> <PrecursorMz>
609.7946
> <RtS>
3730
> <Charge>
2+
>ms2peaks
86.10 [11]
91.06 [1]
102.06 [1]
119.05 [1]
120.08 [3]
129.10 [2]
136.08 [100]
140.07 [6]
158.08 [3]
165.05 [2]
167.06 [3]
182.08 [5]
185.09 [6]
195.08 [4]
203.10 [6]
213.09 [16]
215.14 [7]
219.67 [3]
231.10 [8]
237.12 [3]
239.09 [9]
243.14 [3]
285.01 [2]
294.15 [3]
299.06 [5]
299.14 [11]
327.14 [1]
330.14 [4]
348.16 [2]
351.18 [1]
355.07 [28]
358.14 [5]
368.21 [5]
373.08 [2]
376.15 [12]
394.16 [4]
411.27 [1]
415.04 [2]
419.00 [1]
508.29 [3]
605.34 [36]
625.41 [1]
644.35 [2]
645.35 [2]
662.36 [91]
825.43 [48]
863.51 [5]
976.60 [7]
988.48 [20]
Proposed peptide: ETYYGPGRLY
Confidence: 99%
Other candidates: none close
Mods: none
Elemental formula: C57H79N13O17
Monoisotopic mass: 1217.5717 Da
Explained intensity: 75%
Bond coverage: 6 of 9
Protein: Conserved oligomeric Golgi complex subunit 4 (COG4, Q9H9E3)
Measured neutral mass: 1217.575 Da
Fragment assignments:
m/z 136.08: imm. Y
m/z 662.36: y6
m/z 825.43: y7
m/z 605.34: y5
m/z 988.48: y8
m/z 213.09: b2-H2O
m/z 376.15: b3-H2O
m/z 86.10: imm. L/I
m/z 299.14: int. YY-CO
m/z 231.10: b2
m/z 203.10: a2
m/z 368.21: int. GPGR
m/z 182.08: y1
m/z 394.16: b3
m/z 508.29: y4
m/z 327.14: int. YY
m/z 102.06: a1

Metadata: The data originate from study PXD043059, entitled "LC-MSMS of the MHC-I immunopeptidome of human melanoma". The sample was taken from Homo sapiens. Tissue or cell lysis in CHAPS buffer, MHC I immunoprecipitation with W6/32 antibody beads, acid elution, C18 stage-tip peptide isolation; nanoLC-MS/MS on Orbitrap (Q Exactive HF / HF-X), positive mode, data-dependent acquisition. The analysis was done without digesting the sample with a protease.